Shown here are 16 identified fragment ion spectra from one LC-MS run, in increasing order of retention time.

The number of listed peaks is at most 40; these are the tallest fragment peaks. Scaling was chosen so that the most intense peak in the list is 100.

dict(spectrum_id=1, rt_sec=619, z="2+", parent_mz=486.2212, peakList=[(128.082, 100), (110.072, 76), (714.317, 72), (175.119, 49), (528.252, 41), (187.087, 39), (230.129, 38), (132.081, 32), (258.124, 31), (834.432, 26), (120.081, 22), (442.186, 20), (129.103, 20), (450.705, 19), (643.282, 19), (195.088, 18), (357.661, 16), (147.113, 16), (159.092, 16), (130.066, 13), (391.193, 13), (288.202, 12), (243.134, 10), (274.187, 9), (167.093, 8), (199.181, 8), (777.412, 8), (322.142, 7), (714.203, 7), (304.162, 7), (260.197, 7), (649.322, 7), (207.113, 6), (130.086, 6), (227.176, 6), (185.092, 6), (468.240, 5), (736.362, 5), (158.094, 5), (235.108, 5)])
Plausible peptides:
#1 AWADHSER - firm
Modified residues: none; Calculated mass: 970.4257 Da; Matched intensity: 52%; Backbone bonds with an ion: 7 of 7
Peak labels: [(175.119, "y1+"), (304.162, "y2+"), (391.193, "y3+"), (528.252, "y4+"), (643.282, "y5+"), (322.142, "y5++"), (714.317, "y6+"), (357.661, "y6++"), (450.705, "y7++"), (258.124, "b2+"), (158.094, "y1-NH3+"), (442.186, "y7-NH3++"), (230.129, "a2+"), (110.072, "immonium H"), (159.092, "immonium W")]

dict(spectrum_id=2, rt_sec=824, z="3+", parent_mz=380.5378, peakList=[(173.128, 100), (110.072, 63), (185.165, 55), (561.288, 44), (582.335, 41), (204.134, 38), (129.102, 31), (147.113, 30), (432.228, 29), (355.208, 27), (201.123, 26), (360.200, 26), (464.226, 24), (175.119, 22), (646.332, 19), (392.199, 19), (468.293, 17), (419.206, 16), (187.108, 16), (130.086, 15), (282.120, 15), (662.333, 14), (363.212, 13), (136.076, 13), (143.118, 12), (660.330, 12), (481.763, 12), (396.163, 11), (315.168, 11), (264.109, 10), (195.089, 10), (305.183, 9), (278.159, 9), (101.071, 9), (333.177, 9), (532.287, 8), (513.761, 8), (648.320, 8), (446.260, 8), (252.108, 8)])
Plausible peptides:
#1 IVSGHNLPM[Oxidation]R - firm
Modified residues: oxidation on M9; Calculated mass: 1138.5917 Da; Matched intensity: 49%; Backbone bonds with an ion: 7 of 9
Peak labels: [(175.119, "y1+"), (419.206, "y3+"), (532.287, "y4+"), (646.332, "y5+"), (392.199, "y6++"), (464.226, "y8++"), (513.761, "y9++"), (355.208, "y3-CH4SO+"), (468.293, "y4-CH4SO+"), (582.335, "y5-CH4SO+"), (360.200, "y6-CH4SO++"), (432.228, "y8-CH4SO++"), (481.763, "y9-CH4SO++"), (185.165, "a2+"), (264.109, "int SGH-H2O"), (282.120, "int SGH"), (396.163, "int SGHN"), (110.072, "immonium H")]

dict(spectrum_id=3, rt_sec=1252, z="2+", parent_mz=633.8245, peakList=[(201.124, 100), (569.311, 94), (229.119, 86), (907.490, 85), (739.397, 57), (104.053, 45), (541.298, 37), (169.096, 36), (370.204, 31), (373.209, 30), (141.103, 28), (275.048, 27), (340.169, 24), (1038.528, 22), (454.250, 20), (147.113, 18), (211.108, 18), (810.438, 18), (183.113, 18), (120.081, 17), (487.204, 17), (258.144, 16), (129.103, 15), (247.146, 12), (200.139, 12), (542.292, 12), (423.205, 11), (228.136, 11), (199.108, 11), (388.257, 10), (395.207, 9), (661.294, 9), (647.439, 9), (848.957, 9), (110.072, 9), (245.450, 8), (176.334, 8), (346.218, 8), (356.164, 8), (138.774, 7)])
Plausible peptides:
#1 EVMPAPTPAPEK - firm
Modified residues: none; Calculated mass: 1265.6326 Da; Matched intensity: 66%; Backbone bonds with an ion: 7 of 11
Peak labels: [(147.113, "y1+"), (373.209, "y3+"), (541.298, "y5+"), (739.397, "y7+"), (370.204, "y7++"), (810.438, "y8+"), (907.490, "y9+"), (454.250, "y9++"), (1038.528, "y10+"), (229.119, "b2+"), (129.103, "y1-H2O+"), (258.144, "y2-H2O+"), (211.108, "b2-H2O+"), (201.124, "a2+"), (141.103, "int PA-CO"), (169.096, "int PA"), (199.108, "int PT"), (104.053, "immonium M")]

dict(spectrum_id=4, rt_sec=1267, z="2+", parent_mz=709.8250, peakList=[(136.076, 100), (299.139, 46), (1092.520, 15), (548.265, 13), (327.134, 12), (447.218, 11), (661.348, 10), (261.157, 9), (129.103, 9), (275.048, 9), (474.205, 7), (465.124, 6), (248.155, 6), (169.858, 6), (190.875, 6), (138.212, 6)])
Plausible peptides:
#1 YYDNTTITGEGGK - good
Modified residues: none; Calculated mass: 1417.6361 Da; Matched intensity: 83%; Backbone bonds with an ion: 5 of 12
Peak labels: [(261.157, "y3+"), (447.218, "y5+"), (548.265, "y6+"), (661.348, "y7+"), (1092.520, "y11+"), (327.134, "b2+"), (129.103, "y1-H2O+"), (299.139, "a2+"), (136.076, "immonium Y")]

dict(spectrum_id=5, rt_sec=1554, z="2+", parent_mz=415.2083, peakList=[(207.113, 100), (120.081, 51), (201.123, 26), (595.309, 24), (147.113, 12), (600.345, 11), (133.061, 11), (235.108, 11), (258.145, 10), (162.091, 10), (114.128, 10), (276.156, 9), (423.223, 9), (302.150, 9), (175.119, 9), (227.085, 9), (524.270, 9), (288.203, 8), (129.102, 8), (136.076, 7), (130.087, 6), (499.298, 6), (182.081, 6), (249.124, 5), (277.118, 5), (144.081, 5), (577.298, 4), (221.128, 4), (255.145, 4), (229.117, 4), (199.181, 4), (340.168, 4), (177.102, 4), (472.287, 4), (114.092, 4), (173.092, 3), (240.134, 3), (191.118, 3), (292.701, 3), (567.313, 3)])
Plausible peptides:
#1 SFATFEK - firm
Modified residues: none; Calculated mass: 828.4018 Da; Matched intensity: 62%; Backbone bonds with an ion: 5 of 6
Peak labels: [(147.113, "y1+"), (276.156, "y2+"), (423.223, "y3+"), (524.270, "y4+"), (595.309, "y5+"), (235.108, "b2+"), (129.102, "y1-H2O+"), (130.087, "y1-NH3+"), (258.145, "y2-H2O+"), (577.298, "y5-H2O+"), (207.113, "a2+"), (173.092, "int AT"), (221.128, "int TF-CO"), (249.124, "int TF"), (277.118, "int FE"), (120.081, "immonium F")]

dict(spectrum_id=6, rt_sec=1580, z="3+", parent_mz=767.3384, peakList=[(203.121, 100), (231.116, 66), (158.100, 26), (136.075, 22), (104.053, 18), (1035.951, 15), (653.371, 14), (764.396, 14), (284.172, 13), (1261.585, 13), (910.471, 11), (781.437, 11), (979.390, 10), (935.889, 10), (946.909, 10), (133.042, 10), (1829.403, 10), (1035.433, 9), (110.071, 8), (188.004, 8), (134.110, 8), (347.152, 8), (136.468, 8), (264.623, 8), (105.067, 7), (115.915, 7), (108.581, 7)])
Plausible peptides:
#1 MVISC[Carbamidomethyl]DM[Oxidation]GETSYEQGNVVHK - good
Modified residues: carbamidomethylation on C5 and oxidation on M7; Calculated mass: 2298.9919 Da; Matched intensity: 60%; Backbone bonds with an ion: 5 of 19
Peak labels: [(284.172, "y2+"), (653.371, "y6+"), (781.437, "y7+"), (910.471, "y8+"), (231.116, "b2+"), (203.121, "a2+"), (104.053, "immonium M"), (110.071, "immonium H"), (133.042, "immonium C(cam)"), (136.075, "immonium Y")]

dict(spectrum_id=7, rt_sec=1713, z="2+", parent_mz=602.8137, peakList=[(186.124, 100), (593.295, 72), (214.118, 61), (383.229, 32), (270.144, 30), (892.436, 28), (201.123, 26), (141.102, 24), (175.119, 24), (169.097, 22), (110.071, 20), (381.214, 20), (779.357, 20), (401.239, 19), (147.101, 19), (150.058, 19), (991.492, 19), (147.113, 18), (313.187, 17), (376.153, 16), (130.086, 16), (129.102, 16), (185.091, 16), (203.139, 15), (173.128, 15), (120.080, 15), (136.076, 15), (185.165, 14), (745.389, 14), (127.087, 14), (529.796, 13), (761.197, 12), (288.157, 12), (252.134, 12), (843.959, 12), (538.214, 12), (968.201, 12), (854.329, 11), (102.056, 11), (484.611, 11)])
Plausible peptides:
#1 NVVLADPDYAK - firm
Modified residues: none; Calculated mass: 1203.6136 Da; Matched intensity: 49%; Backbone bonds with an ion: 6 of 10
Peak labels: [(147.113, "y1+"), (381.214, "y3+"), (593.295, "y5+"), (779.357, "y7+"), (892.436, "y8+"), (214.118, "b2+"), (313.187, "b3+"), (129.102, "y1-H2O+"), (130.086, "y1-NH3+"), (201.123, "y2-NH3+"), (186.124, "a2+"), (376.153, "int PDY"), (136.076, "immonium Y")]

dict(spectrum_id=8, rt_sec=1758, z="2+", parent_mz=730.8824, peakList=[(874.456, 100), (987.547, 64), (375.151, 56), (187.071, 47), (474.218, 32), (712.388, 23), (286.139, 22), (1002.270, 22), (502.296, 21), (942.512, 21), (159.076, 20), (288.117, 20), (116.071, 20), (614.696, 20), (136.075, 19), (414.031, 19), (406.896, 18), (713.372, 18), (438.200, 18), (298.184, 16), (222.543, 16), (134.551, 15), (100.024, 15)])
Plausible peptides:
#1 STGEVIGTDVNLQK - good
Modified residues: none; Calculated mass: 1459.7518 Da; Matched intensity: 60%; Backbone bonds with an ion: 4 of 13
Peak labels: [(502.296, "y4+"), (874.456, "y8+"), (987.547, "y9+"), (375.151, "b4+"), (474.218, "b5+"), (159.076, "int TG"), (187.071, "int GE"), (286.139, "int GEV"), (288.117, "int TGE")]

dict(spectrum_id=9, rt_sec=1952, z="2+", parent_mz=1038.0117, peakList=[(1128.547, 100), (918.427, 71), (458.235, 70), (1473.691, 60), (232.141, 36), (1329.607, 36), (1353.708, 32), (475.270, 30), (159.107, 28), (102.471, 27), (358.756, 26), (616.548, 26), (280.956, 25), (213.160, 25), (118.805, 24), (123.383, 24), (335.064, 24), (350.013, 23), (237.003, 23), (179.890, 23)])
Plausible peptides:
#1 IVANGFGSSNPIASNSTPEGR - good
Modified residues: none; Calculated mass: 2074.0079 Da; Matched intensity: 36%; Backbone bonds with an ion: 5 of 20
Peak labels: [(232.141, "y2+"), (458.235, "y4+"), (918.427, "y9+"), (1473.691, "y15+"), (213.160, "b2+")]

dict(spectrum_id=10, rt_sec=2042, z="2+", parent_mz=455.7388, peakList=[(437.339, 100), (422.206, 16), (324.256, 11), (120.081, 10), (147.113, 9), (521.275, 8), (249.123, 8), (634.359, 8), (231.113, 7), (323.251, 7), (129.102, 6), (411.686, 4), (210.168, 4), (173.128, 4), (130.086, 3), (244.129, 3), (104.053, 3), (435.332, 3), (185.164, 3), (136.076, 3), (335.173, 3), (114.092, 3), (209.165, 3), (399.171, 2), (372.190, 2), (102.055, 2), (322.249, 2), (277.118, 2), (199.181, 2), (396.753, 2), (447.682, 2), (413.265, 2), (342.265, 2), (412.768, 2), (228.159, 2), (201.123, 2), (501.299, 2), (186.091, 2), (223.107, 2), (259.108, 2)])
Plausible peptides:
#1 EFLVSGMK - firm
Modified residues: none; Calculated mass: 909.4630 Da; Matched intensity: 33%; Backbone bonds with an ion: 5 of 7
Peak labels: [(147.113, "y1+"), (335.173, "y3+"), (422.206, "y4+"), (521.275, "y5+"), (634.359, "y6+"), (277.118, "b2+"), (129.102, "y1-H2O+"), (130.086, "y1-NH3+"), (259.108, "b2-H2O+"), (372.190, "b3-H2O+"), (102.055, "a1+"), (249.123, "a2+"), (244.129, "int VSG"), (104.053, "immonium M"), (120.081, "immonium F")]

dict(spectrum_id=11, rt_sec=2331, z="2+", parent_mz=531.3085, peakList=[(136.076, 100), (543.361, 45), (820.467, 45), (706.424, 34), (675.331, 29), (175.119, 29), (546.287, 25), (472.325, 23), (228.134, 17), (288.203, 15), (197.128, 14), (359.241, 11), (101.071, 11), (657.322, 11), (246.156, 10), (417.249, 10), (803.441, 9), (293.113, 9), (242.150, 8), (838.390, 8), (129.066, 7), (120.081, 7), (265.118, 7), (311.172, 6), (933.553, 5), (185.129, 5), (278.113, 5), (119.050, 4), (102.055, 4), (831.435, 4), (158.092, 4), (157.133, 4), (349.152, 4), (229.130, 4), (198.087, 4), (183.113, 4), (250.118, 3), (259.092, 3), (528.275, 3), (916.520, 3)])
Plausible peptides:
#1 GALNYALIAR - firm
Modified residues: none; Calculated mass: 1060.6029 Da; Matched intensity: 70%; Backbone bonds with an ion: 8 of 9
Peak labels: [(175.119, "y1+"), (246.156, "y2+"), (359.241, "y3+"), (472.325, "y4+"), (543.361, "y5+"), (706.424, "y6+"), (820.467, "y7+"), (933.553, "y8+"), (129.066, "b2+"), (242.150, "b3+"), (158.092, "y1-NH3+"), (229.130, "y2-NH3+"), (803.441, "y7-NH3+"), (916.520, "y8-NH3+"), (101.071, "a2+"), (157.133, "int AL-CO"), (185.129, "int AL"), (228.134, "int LN"), (250.118, "int NY-CO"), (278.113, "int NY"), (349.152, "int NYA"), (136.076, "immonium Y")]

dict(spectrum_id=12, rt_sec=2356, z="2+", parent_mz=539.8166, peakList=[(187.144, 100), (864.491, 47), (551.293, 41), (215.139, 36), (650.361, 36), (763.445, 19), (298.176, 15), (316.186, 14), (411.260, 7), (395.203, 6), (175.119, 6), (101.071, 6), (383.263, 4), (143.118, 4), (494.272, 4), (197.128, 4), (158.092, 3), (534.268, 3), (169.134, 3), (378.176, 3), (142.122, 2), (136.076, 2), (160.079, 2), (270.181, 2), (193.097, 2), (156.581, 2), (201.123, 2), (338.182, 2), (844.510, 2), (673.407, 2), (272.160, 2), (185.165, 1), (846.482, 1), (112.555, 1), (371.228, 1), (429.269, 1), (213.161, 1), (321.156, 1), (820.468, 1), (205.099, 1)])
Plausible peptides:
#1 TLTLVGVGYR - firm
Modified residues: none; Calculated mass: 1077.6182 Da; Matched intensity: 91%; Backbone bonds with an ion: 8 of 9
Peak labels: [(175.119, "y1+"), (338.182, "y2+"), (395.203, "y3+"), (494.272, "y4+"), (551.293, "y5+"), (650.361, "y6+"), (763.445, "y7+"), (864.491, "y8+"), (215.139, "b2+"), (316.186, "b3+"), (429.269, "b4+"), (158.092, "y1-NH3+"), (321.156, "y2-NH3+"), (378.176, "y3-NH3+"), (534.268, "y5-NH3+"), (846.482, "y8-H2O+"), (197.128, "b2-H2O+"), (298.176, "b3-H2O+"), (411.260, "b4-H2O+"), (187.144, "a2+"), (185.165, "int LV-CO"), (213.161, "int LV"), (270.181, "int LVG"), (371.228, "int TLVG"), (136.076, "immonium Y")]

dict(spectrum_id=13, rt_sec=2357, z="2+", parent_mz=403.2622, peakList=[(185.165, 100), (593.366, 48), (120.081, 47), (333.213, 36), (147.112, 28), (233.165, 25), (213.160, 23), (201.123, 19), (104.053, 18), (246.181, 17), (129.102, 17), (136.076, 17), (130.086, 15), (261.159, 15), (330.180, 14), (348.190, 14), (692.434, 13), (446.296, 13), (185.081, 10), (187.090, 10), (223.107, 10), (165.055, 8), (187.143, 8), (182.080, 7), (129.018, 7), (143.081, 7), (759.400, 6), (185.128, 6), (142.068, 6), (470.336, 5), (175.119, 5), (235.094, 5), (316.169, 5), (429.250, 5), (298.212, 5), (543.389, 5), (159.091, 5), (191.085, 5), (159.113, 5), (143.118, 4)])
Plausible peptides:
#1 LVFISVK - firm
Modified residues: none; Calculated mass: 804.5109 Da; Matched intensity: 72%; Backbone bonds with an ion: 6 of 6
Peak labels: [(147.112, "y1+"), (246.181, "y2+"), (333.213, "y3+"), (446.296, "y4+"), (593.366, "y5+"), (692.434, "y6+"), (213.160, "b2+"), (129.102, "y1-H2O+"), (130.086, "y1-NH3+"), (185.165, "a2+"), (201.123, "int IS"), (233.165, "int FI-CO"), (261.159, "int FI"), (330.180, "int FIS-H2O"), (348.190, "int FIS"), (120.081, "immonium F")]

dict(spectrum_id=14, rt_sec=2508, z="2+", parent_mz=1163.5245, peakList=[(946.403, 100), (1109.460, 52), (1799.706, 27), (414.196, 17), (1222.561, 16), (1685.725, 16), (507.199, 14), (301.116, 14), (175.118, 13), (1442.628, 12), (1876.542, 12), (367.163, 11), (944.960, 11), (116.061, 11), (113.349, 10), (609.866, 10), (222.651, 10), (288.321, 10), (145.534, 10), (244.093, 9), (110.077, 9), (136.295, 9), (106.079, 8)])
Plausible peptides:
#1 IDQGLNENGYIYPGLGDC[Carbamidomethyl]GDR - good
Modified residues: carbamidomethylation on C18; Calculated mass: 2325.0332 Da; Matched intensity: 64%; Backbone bonds with an ion: 8 of 20
Peak labels: [(175.118, "y1+"), (507.199, "y4+"), (946.403, "y9+"), (1109.460, "y10+"), (1222.561, "y11+"), (1442.628, "y13+"), (1685.725, "y15+"), (414.196, "b4+"), (244.093, "int DQ"), (301.116, "int DQG")]

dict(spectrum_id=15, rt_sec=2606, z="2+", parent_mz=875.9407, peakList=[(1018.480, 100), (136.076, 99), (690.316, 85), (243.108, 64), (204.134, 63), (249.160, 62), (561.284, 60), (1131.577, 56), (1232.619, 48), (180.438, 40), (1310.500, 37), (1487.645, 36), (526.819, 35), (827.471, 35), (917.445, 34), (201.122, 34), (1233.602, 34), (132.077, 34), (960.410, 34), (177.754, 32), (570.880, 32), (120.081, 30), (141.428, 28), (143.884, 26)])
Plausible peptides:
#1 LYNQTITNIGNEWGK - good
Modified residues: none; Calculated mass: 1749.8686 Da; Matched intensity: 54%; Backbone bonds with an ion: 6 of 14
Peak labels: [(204.134, "y2+"), (690.316, "y6+"), (917.445, "y8+"), (1018.480, "y9+"), (1131.577, "y10+"), (1232.619, "b11+"), (249.160, "a2+"), (243.108, "int NQ"), (136.076, "immonium Y")]

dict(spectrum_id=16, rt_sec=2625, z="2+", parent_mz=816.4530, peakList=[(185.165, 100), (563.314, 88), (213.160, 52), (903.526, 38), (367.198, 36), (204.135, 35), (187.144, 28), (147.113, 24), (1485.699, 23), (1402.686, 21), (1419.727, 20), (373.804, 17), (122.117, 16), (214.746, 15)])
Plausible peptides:
#1 IVSNSEVLNLPVYGK - good
Modified residues: none; Calculated mass: 1630.8930 Da; Matched intensity: 76%; Backbone bonds with an ion: 6 of 14
Peak labels: [(147.113, "y1+"), (204.135, "y2+"), (367.198, "y3+"), (563.314, "y5+"), (903.526, "y8+"), (1419.727, "y13+"), (213.160, "b2+"), (185.165, "a2+")]

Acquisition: Enzyme: trypsin. Precursors were fragmented using HCD; instrument: Q Exactive HF.